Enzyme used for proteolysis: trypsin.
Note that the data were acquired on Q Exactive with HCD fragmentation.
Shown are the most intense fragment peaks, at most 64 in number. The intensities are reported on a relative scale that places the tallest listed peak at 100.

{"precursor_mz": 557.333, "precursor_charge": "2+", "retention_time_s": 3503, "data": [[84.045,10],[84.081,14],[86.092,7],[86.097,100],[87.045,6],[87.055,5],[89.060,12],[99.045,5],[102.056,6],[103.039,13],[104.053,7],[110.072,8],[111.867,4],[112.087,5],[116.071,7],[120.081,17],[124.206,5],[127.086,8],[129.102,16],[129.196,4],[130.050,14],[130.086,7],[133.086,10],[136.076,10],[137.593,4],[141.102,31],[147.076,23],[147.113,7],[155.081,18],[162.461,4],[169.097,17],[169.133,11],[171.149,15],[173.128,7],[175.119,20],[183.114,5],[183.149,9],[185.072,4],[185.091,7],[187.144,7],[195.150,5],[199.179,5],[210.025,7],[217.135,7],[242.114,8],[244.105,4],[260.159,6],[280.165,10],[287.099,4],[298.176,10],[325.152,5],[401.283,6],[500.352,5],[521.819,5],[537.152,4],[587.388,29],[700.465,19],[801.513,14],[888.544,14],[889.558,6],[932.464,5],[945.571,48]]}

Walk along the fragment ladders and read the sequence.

The uncharged mass of the precursor at m/z 557.333 (2+) is 1112.651 Da.

y ions: C-terminus first, starting mass water plus a proton (19.018):
y1 175.119: +156.101 = R
y3 401.283: +226.164 = perhaps L/I + L/I
y4 500.352: +99.069 = V
y5 587.388: +87.036 = S
y6 700.465: +113.077 = L/I
y7 801.513: +101.048 = T
y8 888.544: +87.031 = S
y9 945.571: +57.027 = G
Between the last y ion and the whole peptide (MH+): 168.09 = a gap consistent with A + P

What the steps support is (168.09 Da)GSTLSV(226.164 Da)R; they leave the rest open. Any L could be I.

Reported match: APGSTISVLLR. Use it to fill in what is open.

168.09 Da is AP, whose residues add up to 168.090.
226.164 Da is LL, whose residues add up to 226.168.
Its calculated mass is 1112.655 Da, and the precursor gives 1112.651.

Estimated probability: 0.99
Identified fragments: {"y1": 175.119, "y3": 401.283, "y4": 500.352, "y5": 587.388, "y6": 700.465, "y7": 801.513, "y8": 888.544, "y9": 945.571, "y10^2+": 521.819, "b2": 169.097, "a2": 141.102, "int(PG-28)": 127.086, "int(PG)": 155.081, "int(PGS)": 242.114, "imm(L/I)": 86.097, "imm(R-17)": 112.087}